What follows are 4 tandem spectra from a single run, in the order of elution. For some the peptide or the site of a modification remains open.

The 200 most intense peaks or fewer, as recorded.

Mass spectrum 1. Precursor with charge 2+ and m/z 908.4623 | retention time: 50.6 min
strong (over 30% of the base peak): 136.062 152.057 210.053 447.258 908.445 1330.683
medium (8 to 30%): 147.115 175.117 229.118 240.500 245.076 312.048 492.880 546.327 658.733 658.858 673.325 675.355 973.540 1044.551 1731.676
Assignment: LDEQGGATAAQVEVNK[Carboxymethyl]K
Estimated confidence: 0.70
Fragment ions:
ion	m/z
y1	147.115
b2	229.118
internal DE	245.076
y3	447.258
y4	546.327
y5	675.355
y8	973.540
y9	1044.551
y13	1330.683

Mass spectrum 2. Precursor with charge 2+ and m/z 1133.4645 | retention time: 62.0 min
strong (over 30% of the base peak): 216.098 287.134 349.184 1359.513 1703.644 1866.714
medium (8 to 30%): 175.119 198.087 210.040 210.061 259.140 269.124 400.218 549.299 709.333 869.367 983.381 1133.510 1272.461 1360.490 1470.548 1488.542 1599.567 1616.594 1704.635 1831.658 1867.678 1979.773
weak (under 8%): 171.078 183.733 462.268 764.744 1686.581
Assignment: NTAIYSQESC[Carbamidomethyl]QN[Deamidated]C[Carbamidomethyl]C[Carbamidomethyl]SISSR
Estimated confidence: 0.85
Lower-ranked matches: NTAIYSQESC[Carbamidomethyl]Q[Deamidated]NC[Carbamidomethyl]C[Carbamidomethyl]SISSR, probability 0.15
The fragments leave the site open.
Fragment ions, taking the likeliest candidate:
ion	m/z
y1	175.119
b2-H2O	198.087
b2	216.098
a3	259.140
b3-H2O	269.124
b3	287.134
y3	349.184
b4	400.218
y4	462.268
y5	549.299
y6	709.333
y7	869.367
y10	1272.461
y11	1359.513
y12-H2O	1470.548
y12	1488.542
y13-NH3	1599.567
y13	1616.594
y14	1703.644
y14 isotope	1704.635
y15	1866.714
y16	1979.773

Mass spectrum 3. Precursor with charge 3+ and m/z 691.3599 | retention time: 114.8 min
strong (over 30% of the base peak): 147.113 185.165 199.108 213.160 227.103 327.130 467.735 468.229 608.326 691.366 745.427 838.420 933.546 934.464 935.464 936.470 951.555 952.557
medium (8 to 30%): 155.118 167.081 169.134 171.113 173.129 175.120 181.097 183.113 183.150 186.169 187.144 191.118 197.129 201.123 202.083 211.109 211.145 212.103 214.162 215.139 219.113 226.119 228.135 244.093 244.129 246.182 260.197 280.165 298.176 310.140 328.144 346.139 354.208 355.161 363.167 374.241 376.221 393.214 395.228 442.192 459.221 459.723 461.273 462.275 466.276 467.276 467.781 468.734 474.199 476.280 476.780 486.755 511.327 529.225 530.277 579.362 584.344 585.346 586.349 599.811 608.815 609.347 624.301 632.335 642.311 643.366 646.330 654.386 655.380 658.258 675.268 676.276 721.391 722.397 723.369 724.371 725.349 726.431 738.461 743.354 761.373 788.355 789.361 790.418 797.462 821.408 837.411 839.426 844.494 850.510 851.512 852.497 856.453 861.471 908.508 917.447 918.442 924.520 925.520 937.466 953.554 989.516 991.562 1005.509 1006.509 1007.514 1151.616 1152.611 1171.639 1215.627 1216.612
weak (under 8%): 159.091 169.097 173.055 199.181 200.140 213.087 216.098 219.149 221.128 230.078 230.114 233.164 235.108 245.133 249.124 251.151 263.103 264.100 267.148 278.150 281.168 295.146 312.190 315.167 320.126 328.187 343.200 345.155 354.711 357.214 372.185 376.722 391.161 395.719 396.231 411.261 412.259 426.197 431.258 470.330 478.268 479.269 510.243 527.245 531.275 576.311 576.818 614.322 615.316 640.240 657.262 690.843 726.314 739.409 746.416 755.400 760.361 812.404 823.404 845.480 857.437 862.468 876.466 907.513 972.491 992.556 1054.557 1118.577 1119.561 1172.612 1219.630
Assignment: LPTENSLTPEQAFIHM[Oxidation]VK via the M+1 peak
Estimated confidence: 0.90
Fragment ions:
ion	m/z
y1	147.113
a2	183.150
b2	211.145
y2	246.182
b3	312.190
y3	393.214
y6++	395.719
y4-CH4SO	466.276
y8-NH3++	486.755
y4	530.277
y4 isotope	531.275
y10-CH4SO++	576.311
y10-CH4SO++ isotope	576.818
y5-CH4SO	579.362
y10-NH3++	599.811
y10++	608.326
b6-H2O	624.301
b6	642.311
y5	643.366
y6-CH4SO	726.431
b7	755.400
y6	790.418
b8-H2O	838.420
b8-H2O isotope	839.426
b8	856.453
y7	861.471
y7 isotope	862.468
y8-NH3	972.491
y8	989.516
y9	1118.577
y10	1215.627

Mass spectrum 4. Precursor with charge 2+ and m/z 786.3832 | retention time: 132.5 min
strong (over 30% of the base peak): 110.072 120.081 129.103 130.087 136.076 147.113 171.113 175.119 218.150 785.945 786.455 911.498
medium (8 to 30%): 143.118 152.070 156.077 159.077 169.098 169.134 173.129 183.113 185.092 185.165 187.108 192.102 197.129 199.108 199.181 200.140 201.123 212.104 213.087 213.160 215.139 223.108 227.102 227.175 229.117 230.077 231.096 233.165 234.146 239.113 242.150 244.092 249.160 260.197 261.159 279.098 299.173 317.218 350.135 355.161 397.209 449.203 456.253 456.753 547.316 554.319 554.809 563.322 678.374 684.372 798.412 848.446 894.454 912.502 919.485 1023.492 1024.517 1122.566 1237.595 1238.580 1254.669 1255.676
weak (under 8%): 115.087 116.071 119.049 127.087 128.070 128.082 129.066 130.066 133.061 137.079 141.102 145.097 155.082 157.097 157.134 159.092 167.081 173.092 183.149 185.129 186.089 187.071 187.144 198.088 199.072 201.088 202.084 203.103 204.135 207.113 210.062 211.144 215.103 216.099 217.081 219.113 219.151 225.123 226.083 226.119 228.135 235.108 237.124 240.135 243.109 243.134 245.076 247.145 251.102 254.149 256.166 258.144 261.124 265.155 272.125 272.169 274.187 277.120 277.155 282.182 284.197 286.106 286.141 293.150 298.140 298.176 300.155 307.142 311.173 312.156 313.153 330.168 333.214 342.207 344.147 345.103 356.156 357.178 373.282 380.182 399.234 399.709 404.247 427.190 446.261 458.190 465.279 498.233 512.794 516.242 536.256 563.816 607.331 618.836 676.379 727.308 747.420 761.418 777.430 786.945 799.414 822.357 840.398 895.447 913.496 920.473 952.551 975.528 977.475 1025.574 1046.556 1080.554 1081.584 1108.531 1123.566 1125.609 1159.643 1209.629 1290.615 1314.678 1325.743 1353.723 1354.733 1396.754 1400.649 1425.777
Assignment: VAYDVESEAFWVR via the M+1 peak
Estimated confidence: 0.90
Fragment ions:
ion	m/z
immonium F	120.081
immonium Y	136.076
immonium Y isotope	137.079
a2	143.118
immonium W	159.092
b2	171.113
y1	175.119
y2	274.187
internal DVE	344.147
internal AYD	350.135
b4	449.203
y4	607.331
y5	678.374
y7	894.454
y8	1023.492
y9	1122.566
y9 isotope	1123.566
y10	1237.595
y11	1400.649

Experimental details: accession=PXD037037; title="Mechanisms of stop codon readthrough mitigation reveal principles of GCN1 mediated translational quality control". Organisms in this study: Caenorhabditis elegans and Homo sapiens. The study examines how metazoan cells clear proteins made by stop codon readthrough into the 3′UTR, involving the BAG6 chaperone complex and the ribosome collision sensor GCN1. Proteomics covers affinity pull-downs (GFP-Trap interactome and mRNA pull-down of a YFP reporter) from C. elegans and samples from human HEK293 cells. Cleavage enzyme: trypsin. The measurements used Q Exactive HF as the mass spectrometer and HCD for fragmentation.